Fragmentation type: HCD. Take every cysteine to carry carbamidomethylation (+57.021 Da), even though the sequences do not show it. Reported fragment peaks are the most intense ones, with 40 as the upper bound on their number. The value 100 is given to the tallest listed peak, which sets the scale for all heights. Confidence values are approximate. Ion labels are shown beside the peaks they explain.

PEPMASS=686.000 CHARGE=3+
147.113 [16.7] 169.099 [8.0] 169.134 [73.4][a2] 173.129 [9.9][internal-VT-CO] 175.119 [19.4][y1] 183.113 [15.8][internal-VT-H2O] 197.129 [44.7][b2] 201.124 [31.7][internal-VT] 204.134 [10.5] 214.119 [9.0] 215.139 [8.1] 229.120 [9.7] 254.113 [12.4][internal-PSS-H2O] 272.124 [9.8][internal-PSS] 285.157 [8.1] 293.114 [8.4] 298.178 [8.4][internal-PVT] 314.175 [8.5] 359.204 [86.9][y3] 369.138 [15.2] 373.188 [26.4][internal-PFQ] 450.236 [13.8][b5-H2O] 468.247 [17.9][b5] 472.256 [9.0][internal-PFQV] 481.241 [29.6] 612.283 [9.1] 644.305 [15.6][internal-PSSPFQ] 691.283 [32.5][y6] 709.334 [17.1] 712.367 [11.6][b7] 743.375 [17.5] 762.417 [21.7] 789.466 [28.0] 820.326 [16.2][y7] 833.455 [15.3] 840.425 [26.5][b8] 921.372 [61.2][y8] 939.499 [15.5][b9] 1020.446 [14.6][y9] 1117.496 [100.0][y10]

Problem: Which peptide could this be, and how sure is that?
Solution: PVPSSPFQVPVTEGCDPSR, secure, 99%

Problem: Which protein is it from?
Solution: Filamin-A (FLNA, P21333), residues 1339 to 1357.

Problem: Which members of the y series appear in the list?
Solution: y1, y3, y6, y7, y8, y9 and y10.

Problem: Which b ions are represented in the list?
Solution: b2, b5, b7, b8 and b9.